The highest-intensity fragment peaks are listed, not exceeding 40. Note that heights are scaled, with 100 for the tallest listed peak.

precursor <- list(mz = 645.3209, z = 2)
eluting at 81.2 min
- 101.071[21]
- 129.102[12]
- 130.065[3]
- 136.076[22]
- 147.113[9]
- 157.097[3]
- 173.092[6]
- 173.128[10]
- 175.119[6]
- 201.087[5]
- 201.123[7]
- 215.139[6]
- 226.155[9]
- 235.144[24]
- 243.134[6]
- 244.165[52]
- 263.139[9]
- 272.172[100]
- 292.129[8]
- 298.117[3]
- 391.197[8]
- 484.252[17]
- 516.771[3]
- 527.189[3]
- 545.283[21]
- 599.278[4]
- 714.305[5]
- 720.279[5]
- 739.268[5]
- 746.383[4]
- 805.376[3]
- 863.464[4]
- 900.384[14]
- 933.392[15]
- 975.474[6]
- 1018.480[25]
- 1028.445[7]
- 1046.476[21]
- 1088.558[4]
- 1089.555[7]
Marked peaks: 129.102 [y1-H2O]; 147.113 [y1]; 173.092 [a2]; 201.087 [b2]; 226.155 [y2-H2O]; 244.165 [y2]; 516.771 [y9 2+]; 545.283 [y10 2+]; 720.279 [b7]; 933.392 [b9]; 1018.480 [a10]; 1046.476 [b10]; 1089.555 [y10]
Peptide call: AEGPEVDVNLPK with a sodium ion in place of a proton (+21.982 Da) (unlocalised) (0.90)

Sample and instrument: The study's record names Homo sapiens and Mus musculus. Digestion was done with trypsin. Spectrometer: Q Exactive.